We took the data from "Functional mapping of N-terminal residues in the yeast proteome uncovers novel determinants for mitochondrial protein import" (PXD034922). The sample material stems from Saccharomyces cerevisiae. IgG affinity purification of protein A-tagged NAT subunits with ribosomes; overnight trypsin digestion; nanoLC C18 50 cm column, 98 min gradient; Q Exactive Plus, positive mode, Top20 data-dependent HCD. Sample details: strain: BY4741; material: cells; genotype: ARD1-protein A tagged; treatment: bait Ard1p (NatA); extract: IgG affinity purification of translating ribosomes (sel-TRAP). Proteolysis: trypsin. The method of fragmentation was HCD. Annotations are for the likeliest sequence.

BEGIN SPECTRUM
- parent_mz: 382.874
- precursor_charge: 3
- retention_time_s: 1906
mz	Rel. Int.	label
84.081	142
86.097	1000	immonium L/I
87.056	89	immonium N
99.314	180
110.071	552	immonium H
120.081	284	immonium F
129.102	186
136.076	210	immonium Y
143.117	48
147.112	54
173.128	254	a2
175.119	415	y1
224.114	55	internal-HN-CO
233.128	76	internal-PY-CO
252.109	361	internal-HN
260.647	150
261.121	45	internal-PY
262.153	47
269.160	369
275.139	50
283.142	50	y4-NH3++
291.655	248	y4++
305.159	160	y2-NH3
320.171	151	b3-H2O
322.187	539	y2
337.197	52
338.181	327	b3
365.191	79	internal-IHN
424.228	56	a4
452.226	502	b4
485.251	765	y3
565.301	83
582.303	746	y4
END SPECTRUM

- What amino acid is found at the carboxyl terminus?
  R (arginine).

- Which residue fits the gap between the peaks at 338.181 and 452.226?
  The spacing of 114.045 matches asparagine (N), whose residue mass is 114.043.

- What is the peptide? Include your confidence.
  1) SIHNLPYFR (almost certain)

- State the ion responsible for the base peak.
  The ion immonium L/I accounts for m/z 86.097: the immonium ion of leucine or isoleucine.

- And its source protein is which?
  E3 ubiquitin-protein ligase UBR1 (UBR1, P19812), residues 21 to 29.

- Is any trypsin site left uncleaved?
  No site was missed.

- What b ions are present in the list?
  b3 and b4.